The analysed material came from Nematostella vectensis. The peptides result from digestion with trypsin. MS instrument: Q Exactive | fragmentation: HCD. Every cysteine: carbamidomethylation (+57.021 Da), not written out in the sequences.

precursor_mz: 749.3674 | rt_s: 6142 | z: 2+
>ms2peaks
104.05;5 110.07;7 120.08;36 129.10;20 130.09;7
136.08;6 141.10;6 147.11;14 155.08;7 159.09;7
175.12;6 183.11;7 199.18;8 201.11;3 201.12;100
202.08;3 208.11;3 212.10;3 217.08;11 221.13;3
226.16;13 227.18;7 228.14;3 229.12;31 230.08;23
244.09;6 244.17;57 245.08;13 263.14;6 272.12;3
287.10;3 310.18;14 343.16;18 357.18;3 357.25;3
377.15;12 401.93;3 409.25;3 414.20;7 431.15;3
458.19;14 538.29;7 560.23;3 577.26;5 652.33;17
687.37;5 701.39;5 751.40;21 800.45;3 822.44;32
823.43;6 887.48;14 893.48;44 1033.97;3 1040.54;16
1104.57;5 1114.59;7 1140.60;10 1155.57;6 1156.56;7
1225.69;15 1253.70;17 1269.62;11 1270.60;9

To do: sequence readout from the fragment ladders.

Neutral precursor mass: 1496.720 Da, from m/z 749.3674 at charge 2+.

Series: y; read from: C-terminus; start: water plus a proton (19.018):
y1 147.11: +128.09 = K
y2 310.18: +163.07 = Y
y3 409.25: +99.07 = V
y4 538.29: +129.04 = E
y5 652.33: +114.04 = N
y6 751.40: +99.07 = V
y7 822.44: +71.04 = A
y8 893.48: +71.04 = A
y9 1040.54: +147.06 = F
y10 1155.57: +115.03 = D
y11 1269.62: +114.05 = N
Last y ion to whole peptide (MH+): 228.11 = possibly D + L/I, or E + V, or M + P

Start at 1.007 (a proton) and follow the b series from the N-terminus:
b2 229.12: +228.11 = possibly D + L/I, or E + V, or M + P
b3 343.16: +114.04 = N
b4 458.19: +115.03 = D

These steps get as far as <gap 228.11>NDFAAVNEVYK, leaving the gaps open.

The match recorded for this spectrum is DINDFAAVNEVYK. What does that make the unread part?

Gap 228.11 -> DI (228.111)
Whole peptide: calculated 1496.715 Da, measured 1496.720.

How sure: 0.99
Peak identities: y(1) at 147.11, y(2) at 310.18, y(3) at 409.25, y(4) at 538.29, y(5) at 652.33, y(6) at 751.40, y(7) at 822.44, y(8) at 893.48, y(9) at 1040.54, y(10) at 1155.57, y(11) at 1269.62, b(2) at 229.12, b(3) at 343.16, b(4) at 458.19, y(1)-H2O at 129.10, y(1)-NH3 at 130.09, a(2) at 201.12, ND-CO internal at 202.08, IN internal at 228.14, ND internal at 230.08, NE internal at 244.09, VY internal at 263.14, NDF internal at 377.15, AVNE internal at 414.20, F immonium at 120.08, Y immonium at 136.08, y(10) 13C at 1156.56